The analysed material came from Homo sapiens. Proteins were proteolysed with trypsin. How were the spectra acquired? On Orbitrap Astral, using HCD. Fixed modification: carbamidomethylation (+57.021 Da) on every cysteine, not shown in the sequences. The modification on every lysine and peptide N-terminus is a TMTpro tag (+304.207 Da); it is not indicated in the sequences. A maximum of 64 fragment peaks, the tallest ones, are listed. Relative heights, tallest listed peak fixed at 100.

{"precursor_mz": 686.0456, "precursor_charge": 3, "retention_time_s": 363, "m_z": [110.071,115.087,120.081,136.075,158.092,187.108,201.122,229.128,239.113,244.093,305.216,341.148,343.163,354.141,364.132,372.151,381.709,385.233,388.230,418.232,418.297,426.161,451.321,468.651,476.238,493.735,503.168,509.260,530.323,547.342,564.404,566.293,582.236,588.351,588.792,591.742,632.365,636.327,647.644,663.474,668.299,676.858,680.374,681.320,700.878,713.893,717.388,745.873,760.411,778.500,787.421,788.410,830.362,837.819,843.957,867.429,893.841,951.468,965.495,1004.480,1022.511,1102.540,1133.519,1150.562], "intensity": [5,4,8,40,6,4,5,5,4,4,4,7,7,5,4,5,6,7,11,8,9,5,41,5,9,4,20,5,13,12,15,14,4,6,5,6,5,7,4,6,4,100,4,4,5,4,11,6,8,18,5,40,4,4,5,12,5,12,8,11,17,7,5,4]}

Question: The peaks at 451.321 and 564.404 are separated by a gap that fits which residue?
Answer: A residue mass of 113.084, that of leucine or isoleucine (L/I), matches the observed gap of 113.083.

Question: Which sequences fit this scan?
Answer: PGAEEYAQQDVLK
Certainty: firm
Close rivals: none

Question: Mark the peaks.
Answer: imm. Y (136.075); cleaved tag (305.216); internal QDV (343.163); internal QQD (372.151); y1 (451.321); b3 (530.323); y2 (564.404); y3 (663.474); precursor-NH3+++ (680.374); a5 (760.411); y4 (778.500); b5 (788.410); b6 (951.468); b7 (1022.511); b8 (1150.562)

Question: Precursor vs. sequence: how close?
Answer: The expected m/z is 686.0451, making the error +0.8 ppm.